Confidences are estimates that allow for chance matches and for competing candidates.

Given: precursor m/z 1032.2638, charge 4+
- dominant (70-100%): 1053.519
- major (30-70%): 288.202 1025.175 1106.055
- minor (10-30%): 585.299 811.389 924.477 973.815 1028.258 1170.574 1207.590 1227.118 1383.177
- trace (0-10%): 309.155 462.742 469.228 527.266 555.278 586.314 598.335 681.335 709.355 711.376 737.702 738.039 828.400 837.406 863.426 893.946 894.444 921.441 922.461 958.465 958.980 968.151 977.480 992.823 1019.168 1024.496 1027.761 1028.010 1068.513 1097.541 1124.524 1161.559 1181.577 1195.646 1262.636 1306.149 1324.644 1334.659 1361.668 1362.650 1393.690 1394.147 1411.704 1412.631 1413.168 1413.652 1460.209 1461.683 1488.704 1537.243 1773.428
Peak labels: 288.202 = y2; 711.376 = y7; 1195.646 = y11; 598.335 = y11++; 1106.055 = y20++; 737.702 = y20+++; 1170.574 = y21++; 1227.118 = y22++; 1262.636 = y23++; 1306.149 = y24++; 1334.659 = y25++; 1383.177 = y26++; 922.461 = y26+++; 1411.704 = y27++; 1460.209 = y28++; 973.815 = y28+++; 992.823 = y29+++; 1537.243 = y30++; 1025.175 = y30+++; 585.299 = b5; 811.389 = b7; 924.477 = b8; 462.742 = b8++; 1053.519 = b9; 527.266 = b9++; 1207.590 = b11; 1361.668 = b13; 681.335 = b13++; 837.406 = b17++; 893.946 = b18++; 958.465 = b19++; 1097.541 = y20-NH3++; 1161.559 = y21-H2O++; 828.400 = b17-H2O++; 1027.761 = precursor-H2O++++; 1028.010 = precursor-NH3++++; 309.155 = internal PGPG; 469.228 = internal ELEP; 555.278 = internal PGSALE; 738.039 = y20+++ M+1; 894.444 = b18++ M+1; 1028.258 = precursor-NH3++++ M+1
Plausible peptides:
  GRELEPELEPGPGPGSALEPGEEFEIVDRSQLPGPGDLR	90%
Modifications: none; Formula: C179H281N49O63; Precursor error: -0.7 ppm; Bonds covered: 17 of 38; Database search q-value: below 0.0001; Source protein: RUN and FYVE domain-containing protein 1 (RUFY1, Q96T51); Protein positions: 13-51; Measured neutral mass: 4125.026 Da; Order taken from the database: G1-E5, P6-E7, P20-D28, R29-L32, P33-D37, L38-R39

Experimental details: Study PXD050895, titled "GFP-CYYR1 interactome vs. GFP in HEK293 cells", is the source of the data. The biological material was derived from Homo sapiens. Enzymatic digestion was performed using trypsin. Mass spectrometer Q Exactive HF-X, fragmentation HCD.